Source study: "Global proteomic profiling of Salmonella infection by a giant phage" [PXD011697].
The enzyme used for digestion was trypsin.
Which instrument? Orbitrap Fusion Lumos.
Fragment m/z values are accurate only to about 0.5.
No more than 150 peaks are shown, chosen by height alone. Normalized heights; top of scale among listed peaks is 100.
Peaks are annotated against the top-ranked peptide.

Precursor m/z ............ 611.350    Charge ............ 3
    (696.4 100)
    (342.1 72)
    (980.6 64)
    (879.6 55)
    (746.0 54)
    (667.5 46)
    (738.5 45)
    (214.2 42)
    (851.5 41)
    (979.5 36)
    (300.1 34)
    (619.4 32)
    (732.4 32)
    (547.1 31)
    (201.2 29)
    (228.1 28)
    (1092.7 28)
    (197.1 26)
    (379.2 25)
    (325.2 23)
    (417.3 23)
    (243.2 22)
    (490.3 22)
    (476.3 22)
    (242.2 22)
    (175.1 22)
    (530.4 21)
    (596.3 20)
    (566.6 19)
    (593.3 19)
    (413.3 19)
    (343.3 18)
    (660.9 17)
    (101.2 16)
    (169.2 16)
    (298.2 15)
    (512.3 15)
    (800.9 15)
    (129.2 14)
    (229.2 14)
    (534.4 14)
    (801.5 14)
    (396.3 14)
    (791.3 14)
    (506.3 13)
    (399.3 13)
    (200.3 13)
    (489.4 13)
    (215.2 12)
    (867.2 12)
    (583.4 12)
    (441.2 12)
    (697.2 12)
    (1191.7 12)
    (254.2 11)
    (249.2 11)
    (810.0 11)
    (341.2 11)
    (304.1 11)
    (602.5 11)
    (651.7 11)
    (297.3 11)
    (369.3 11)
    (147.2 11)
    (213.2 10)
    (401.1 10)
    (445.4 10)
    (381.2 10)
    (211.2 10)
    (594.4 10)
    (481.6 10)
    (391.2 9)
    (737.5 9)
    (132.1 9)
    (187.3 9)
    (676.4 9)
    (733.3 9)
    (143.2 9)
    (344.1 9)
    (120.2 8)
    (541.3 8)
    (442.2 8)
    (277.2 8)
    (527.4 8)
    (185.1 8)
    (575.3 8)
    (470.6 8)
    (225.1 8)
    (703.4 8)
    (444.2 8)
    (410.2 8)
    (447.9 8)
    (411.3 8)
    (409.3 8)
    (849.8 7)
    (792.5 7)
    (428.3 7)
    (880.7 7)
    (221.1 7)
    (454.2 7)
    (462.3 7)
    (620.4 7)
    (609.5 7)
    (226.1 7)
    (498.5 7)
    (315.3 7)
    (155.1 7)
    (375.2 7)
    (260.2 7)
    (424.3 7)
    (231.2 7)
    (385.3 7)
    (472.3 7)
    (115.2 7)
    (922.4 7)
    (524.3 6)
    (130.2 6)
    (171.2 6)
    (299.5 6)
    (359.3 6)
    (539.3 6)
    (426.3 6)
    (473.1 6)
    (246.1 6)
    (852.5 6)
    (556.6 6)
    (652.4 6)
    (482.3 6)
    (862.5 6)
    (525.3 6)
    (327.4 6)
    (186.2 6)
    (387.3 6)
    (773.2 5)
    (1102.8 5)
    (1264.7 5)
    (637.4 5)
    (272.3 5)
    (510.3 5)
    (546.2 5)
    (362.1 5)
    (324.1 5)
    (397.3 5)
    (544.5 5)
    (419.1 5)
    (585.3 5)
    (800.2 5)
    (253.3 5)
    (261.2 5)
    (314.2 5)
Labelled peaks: y12++ 696.4; b3+ 342.1; y13++ 746.0; y5+ 667.5; y6+ 738.5; b2+ 214.2; y7+ 851.5; y8+ 979.5; y9++ 547.1; y9+ 1092.7; b2-NH3+ 197.1; b3-NH3+ 325.2; y3+ 417.3; y8++ 490.3; y1+ 175.1; y4+ 530.4; y10++ 596.3; a4+ 413.3; y11++ 660.9; b5+ 512.3; y3-H2O+ 399.3; y15++ 867.2; b11++ 583.4; b4+ or y11+++ 441.2; y14++ 810.0; y2+ 304.1; b4-NH3+ 424.3; y7++ 426.3; y7+ isotope 852.5; a3+ 314.2
Ranking:
#1 VNQVAEVLQLAHLLER	99%
Modifications: none
Share of listed intensity explained: 38%
Backbone bonds with an ion: 15 of 15
Precursor neutral mass: 1831.028 Da
Stretches of unproven order: none